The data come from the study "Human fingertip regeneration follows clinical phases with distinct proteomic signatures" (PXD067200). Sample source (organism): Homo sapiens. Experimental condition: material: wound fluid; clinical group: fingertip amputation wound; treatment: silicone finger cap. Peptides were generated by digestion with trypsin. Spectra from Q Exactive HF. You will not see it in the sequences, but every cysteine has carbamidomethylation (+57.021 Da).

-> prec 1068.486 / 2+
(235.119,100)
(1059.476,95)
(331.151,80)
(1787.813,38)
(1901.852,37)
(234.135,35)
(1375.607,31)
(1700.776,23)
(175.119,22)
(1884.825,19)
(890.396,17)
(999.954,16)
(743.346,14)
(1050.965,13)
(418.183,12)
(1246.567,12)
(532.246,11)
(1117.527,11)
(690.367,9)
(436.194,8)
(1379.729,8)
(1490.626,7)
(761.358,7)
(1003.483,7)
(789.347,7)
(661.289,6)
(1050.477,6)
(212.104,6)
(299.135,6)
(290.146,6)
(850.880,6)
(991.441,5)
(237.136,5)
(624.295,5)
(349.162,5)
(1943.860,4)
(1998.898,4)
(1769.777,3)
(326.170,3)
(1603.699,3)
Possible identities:
* HPNSPLDEENLTQENQDR [very strong, 99%]
PTMs: none; Elemental formula: C86H134N28O36; Calculated mass: 2134.9516 Da; Share of listed intensity explained: 88%; Protein match: Alpha-1-antichymotrypsin (SERPINA3, P01011); Order not fixed by the main ion series: P5-L6, N15-Q16
Fragment annotation:
ion	m/z
y1	175.12
internal PN	212.10
b2	235.12
y2	290.15
internal PNS	299.14
internal PLD	326.17
b3-H2O	331.15
b3	349.16
b4-H2O	418.18
b4	436.19
y4	532.25
internal PNSPLD	624.30
y5	661.29
b7-H2O	743.35
b7	761.36
y6	789.35
b8	890.40
y17-NH3 2+	991.44
y17 2+	999.95
y8	1003.48
parent-H2O 2+	1059.48
y9	1117.53
b11	1246.57
y11	1375.61
y12	1490.63
y14	1700.78
y15-H2O	1769.78
y15	1787.81
y16-NH3	1884.83
y16	1901.85
y17	1998.90